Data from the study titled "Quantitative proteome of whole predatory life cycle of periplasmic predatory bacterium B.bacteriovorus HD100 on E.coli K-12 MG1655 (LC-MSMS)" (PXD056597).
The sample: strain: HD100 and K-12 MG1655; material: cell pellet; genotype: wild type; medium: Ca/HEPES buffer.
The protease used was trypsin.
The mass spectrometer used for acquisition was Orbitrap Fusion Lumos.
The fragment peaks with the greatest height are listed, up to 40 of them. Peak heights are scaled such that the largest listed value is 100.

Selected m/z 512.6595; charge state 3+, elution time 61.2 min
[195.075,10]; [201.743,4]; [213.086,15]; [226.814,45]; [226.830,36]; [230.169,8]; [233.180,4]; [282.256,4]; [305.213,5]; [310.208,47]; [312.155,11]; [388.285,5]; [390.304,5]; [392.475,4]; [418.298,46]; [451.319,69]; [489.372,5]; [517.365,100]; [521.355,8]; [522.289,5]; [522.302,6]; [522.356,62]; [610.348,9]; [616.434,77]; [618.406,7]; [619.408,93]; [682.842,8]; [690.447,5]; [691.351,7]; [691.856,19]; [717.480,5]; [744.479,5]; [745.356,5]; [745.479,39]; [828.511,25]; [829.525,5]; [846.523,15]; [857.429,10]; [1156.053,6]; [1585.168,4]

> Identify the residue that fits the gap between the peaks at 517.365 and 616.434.
The spacing of 99.069 matches valine (V), whose residue mass is 99.068.

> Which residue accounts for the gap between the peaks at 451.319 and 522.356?
The match is alanine (A): gap 71.037, residue mass 71.037.

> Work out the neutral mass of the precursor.
(m/z − 1.00728) × 3 = 1534.957 Da.

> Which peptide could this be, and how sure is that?
* [TMTpro]-LVVETAPAK[TMTpro]: 0.99

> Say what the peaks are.
y1+ = 451.319, y2+ = 522.356, y3+ = 619.408, y3++ = 310.208, y4+ = 690.447, b1+ = 418.298, b2+ = 517.365, b3+ = 616.434, b4+ = 745.479, b5+ = 846.523, b5-H2O+ = 828.511, a1+ = 390.304, a2+ = 489.372, a4+ = 717.480, whole tag = 305.213

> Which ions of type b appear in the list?
b1, b2, b3, b4 and b5.